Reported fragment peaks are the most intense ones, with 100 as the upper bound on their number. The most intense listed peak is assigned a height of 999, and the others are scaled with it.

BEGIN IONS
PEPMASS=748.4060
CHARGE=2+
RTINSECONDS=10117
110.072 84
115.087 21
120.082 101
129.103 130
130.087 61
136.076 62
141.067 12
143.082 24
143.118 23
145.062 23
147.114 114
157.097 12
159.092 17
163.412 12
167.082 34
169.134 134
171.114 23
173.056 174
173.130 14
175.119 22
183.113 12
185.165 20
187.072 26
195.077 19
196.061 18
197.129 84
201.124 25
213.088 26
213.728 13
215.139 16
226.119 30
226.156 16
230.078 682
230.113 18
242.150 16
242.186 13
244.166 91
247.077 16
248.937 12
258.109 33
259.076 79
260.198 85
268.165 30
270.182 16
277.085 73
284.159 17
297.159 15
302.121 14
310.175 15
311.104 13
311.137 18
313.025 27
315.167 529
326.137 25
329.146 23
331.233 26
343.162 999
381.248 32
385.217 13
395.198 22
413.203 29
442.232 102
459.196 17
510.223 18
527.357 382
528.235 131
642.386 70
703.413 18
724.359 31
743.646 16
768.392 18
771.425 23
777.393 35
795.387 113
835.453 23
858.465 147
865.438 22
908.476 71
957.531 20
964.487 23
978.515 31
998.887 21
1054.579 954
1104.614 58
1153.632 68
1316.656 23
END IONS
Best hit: [Carbamyl]-EGLVPVSEDPVAIK [99%]
Formula: C66H110N16O23; Calculated mass: 1494.7930 Da; Bonds covered: 12 of 13; From protein: Ubiquitin carboxyl-terminal hydrolase 10 (USP10, Q14694); Species: Homo sapiens; Residues whose order the peaks leave open: P10-V11
Peak annotations: 147.11 [y1], 260.20 [y2], 331.23 [y3], 527.36 [y5], 642.39 [y6], 771.43 [y7], 858.47 [y8], 957.53 [y9], 1054.58 [y10], 1153.63 [y11], 173.06 [b1], 230.08 [b2], 343.16 [b3], 442.23 [b4], 129.10 [y1-H2O], 130.09 [y1-NH3], 242.19 [y2-H2O], 145.06 [a1], 315.17 [a3], 143.12 [int. GL-CO], 169.13 [int. VP-CO], 171.11 [int. GL], 197.13 [int. VP], 213.09 [int. DP], 268.17 [int. PVA], 270.18 [int. GLV], 284.16 [int. PVS], 381.25 [int. PVAI], 413.20 [int. PVSE], 528.24 [int. PVSED]

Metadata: Organism: Homo sapiens. Sample conditions: strain: HEK293T; material: cells; method: Q Exactive, data-dependent MS/MS. The peptides come from proteins digested with trypsin. Which fragmentation method? HCD.